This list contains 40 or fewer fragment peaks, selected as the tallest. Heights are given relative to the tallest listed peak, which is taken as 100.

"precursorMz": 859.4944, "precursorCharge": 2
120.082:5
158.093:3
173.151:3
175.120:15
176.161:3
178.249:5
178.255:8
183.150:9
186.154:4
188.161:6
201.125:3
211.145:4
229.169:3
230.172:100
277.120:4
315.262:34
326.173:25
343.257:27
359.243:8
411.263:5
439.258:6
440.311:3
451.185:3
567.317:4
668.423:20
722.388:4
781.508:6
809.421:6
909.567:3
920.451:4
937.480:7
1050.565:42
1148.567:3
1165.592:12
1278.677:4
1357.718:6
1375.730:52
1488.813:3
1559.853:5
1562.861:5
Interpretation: [+229.1629]-LPIDIQSSFELAR 0.99
Modifications: a TMT 6/10/11-plex tag on the N-terminus
Elemental formula: C75[13C]4H129N18[15N]O23
Calculated monoisotopic mass: 1716.9613 Da
Explained intensity: 89%
Taxon: Desulfitobacterium hafniense
Measured neutral mass: 1716.974 Da
Peaks accounted for: {"imm F": 120.082, "y1-NH3+": 158.093, "y1+": 175.120, "int PI-CO": 183.150, "int PI": 211.145, "cleaved tag": 230.172, "int FE": 277.120, "a1+": 315.262, "int PID": 326.173, "b1+": 343.257, "y3+": 359.243, "int PIDI": 439.258, "b2+": 440.311, "int SSFE": 451.185, "int PIDIQ": 567.317, "b4+": 668.423, "y6+": 722.388, "b5+": 781.508, "y7+": 809.421, "b6+": 909.567, "y8-NH3+": 920.451, "y8+": 937.480, "y9+": 1050.565, "y10-NH3+": 1148.567, "y10+": 1165.592, "y11+": 1278.677, "y12-H2O+": 1357.718, "y12+": 1375.730}

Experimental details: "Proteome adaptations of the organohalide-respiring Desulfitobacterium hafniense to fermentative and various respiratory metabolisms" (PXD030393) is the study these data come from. Taxonomy: Desulfitobacterium hafniense DCB-2. Conditions of this sample: strain: DCB-2; material: cells; extract: OFF-Gel peptide fraction; fraction: 01. Digestion protease: trypsin. Recorded with HCD fragmentation (instrument: Orbitrap Fusion Lumos).